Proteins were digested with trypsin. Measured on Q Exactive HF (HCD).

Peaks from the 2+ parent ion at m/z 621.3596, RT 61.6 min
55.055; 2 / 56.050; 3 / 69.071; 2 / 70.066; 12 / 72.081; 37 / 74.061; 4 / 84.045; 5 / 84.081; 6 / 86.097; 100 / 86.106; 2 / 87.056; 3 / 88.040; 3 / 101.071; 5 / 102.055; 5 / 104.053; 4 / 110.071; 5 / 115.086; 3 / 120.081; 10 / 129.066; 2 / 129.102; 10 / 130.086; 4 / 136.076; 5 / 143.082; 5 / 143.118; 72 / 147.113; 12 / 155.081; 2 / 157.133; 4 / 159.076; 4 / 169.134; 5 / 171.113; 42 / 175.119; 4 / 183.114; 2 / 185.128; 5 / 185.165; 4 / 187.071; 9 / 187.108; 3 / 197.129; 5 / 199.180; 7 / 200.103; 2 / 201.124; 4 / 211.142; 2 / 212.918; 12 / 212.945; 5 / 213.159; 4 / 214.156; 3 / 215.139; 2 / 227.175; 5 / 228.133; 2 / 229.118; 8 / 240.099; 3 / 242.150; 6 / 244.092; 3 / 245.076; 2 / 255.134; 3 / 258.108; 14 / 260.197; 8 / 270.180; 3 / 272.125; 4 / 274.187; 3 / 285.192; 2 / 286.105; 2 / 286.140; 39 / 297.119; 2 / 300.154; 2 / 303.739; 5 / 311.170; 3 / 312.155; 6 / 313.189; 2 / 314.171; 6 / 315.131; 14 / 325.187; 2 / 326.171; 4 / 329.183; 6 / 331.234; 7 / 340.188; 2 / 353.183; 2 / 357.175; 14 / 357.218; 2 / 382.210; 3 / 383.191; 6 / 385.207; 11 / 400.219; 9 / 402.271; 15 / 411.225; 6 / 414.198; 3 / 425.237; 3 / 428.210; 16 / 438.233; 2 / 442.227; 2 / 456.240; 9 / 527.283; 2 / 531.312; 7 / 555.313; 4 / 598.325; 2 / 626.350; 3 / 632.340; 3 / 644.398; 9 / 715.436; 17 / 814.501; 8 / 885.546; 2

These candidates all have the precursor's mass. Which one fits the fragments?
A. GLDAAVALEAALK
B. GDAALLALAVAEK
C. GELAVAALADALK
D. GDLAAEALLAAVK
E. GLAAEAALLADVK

A: GLDAAVALEAALK.

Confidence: almost certain, 99%
Fragment assignments: 147.11 y(1) +K, 260.20 y(2) +L, 331.23 y(3) +A, 402.27 y(4) +A, 531.31 y(5) +E, 644.40 y(6) +L, 715.44 y(7) +A, 814.50 y(8) +V, 885.55 y(9) +A, 171.11 b(2) +GL, 286.14 b(3) +D, 357.18 b(4) +A, 428.21 b(5) +A, 527.28 b(6) +V, 598.33 b(7) +A, 129.10 y(1)-H2O, 130.09 y(1)-NH3, 143.12 a(2), 329.18 a(4), 400.22 a(5), 115.09 int AA-CO, 143.08 int AA, 157.13 int AL-CO, 159.08 int DA-CO, 185.13 int AL, 187.07 int DA, 201.12 int LD-CO, 229.12 int LD, 242.15 int AAV, 258.11 int DAA, 272.13 int EAA, 300.15 int LDA, 313.19 int AAVA, 314.17 int ALE, 385.21 int ALEA, 72.08 imm. V, 84.05 imm. E-H2O, 84.08 imm. K-NH3, 86.10 imm. L/I, 88.04 imm. D, 102.06 imm. E